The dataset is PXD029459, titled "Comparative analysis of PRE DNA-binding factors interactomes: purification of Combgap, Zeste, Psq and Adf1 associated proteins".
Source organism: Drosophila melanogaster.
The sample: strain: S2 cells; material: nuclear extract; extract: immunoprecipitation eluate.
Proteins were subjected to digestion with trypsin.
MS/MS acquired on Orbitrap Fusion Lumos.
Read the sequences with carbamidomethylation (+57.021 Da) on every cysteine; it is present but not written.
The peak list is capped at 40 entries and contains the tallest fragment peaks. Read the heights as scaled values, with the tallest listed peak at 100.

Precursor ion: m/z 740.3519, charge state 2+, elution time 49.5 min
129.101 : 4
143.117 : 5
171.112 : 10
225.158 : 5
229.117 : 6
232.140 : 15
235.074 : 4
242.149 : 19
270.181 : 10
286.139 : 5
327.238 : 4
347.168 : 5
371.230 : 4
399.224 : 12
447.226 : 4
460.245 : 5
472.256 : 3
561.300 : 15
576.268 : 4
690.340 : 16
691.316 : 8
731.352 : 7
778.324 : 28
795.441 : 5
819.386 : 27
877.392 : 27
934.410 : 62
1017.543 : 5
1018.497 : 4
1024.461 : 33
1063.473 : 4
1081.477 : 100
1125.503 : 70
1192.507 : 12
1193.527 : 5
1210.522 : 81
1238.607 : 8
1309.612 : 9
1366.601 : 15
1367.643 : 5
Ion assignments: 143.117 -> a2, 171.112 -> b2, 229.117 -> int VE, 232.140 -> y2, 270.181 -> b3, 286.139 -> int GVE, 347.168 -> y3, 371.230 -> a4, 399.224 -> b4, 460.245 -> y4, 561.300 -> y5, 690.340 -> y6, 731.352 -> p-H2O^2+, 819.386 -> y7, 934.410 -> y8, 1063.473 -> y9-H2O, 1081.477 -> y9, 1192.507 -> y10-H2O, 1210.522 -> y10, 1366.601 -> y12
Sequence: LGVEFDEETLDGR 0.99
Monoisotopic mass: 1478.6889 Da
Mass error: +0.2 ppm
Bonds covered: 11 of 12
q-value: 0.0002
Source protein: Fatty acid-binding protein, muscle (fabp, Q8INK3)
Position in protein: 66-78
Organism: Drosophila melanogaster
Order not shown by the fragments: G12-R13
Likely co-fragmented peptide: GLAITFVSDENDAK, 2+, precursor 740.37. Ions: 242.149 -> b3, 778.324 -> y7, 877.392 -> y8, 1024.461 -> y9, 1125.503 -> y10